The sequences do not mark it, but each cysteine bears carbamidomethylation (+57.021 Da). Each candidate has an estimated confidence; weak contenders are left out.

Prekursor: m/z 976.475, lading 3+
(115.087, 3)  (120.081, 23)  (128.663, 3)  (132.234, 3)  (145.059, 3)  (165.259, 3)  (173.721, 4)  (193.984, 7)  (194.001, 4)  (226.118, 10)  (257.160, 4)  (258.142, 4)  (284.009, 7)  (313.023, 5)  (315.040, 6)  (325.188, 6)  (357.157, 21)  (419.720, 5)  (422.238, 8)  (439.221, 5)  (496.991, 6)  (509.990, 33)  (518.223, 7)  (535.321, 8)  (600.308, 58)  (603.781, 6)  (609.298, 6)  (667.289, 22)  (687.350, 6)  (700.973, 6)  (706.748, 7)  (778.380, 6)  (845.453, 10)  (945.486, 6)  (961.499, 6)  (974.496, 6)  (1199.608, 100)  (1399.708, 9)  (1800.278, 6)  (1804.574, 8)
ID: SSFPMQYFPINNTSLPQEYFLFQK via the M+1 peak 90%
Modified residues: none
Chemical formula: C139H196N30O38S
Calculated mass: 2925.4048 Da
Backbone bonds with an ion: 6 of 23
Protein match: Splicing regulator RBM11 (RBM11, P57052)
Neutral mass: 2926.403 Da (M+1 peak)
Residues the ladder does not order: S1-T13, S14-L15, P16-Q17, Y19-F20, F22-K24
Peaks accounted for: [(120.08, "imm F"), (226.12, "internal PQ"), (257.16, "y2-H2O+"), (258.14, "y2-NH3+"), (325.19, "internal PIN"), (357.16, "internal PMQ"), (422.24, "y3+"), (518.22, "internal PQEY"), (535.32, "y4+"), (600.31, "y9++"), (667.29, "internal PMQYF"), (778.38, "internal PQEYFL"), (845.45, "y6+"), (974.50, "y7+"), (1199.61, "y9+"), (1399.71, "y11+")]

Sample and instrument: The sample was sourced from Homo sapiens. The sample was digested using trypsin. Fragmentation was carried out by HCD.